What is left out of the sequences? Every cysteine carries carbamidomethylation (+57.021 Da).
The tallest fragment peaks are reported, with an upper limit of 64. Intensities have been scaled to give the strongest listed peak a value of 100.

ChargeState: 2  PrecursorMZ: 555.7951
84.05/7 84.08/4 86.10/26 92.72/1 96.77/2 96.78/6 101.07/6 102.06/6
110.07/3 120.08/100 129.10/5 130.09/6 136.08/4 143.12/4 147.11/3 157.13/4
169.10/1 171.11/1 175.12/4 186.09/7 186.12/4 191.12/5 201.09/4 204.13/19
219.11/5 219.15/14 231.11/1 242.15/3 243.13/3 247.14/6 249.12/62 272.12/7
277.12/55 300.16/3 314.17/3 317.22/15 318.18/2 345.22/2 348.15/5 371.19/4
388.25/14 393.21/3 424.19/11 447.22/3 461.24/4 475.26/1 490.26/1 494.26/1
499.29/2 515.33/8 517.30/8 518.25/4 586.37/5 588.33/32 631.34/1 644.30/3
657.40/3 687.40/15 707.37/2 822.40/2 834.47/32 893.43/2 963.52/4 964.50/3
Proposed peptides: unidentified

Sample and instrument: The protein sample was treated with trypsin for digestion. For these measurements the instrument was Q Exactive and fragmentation was done by HCD.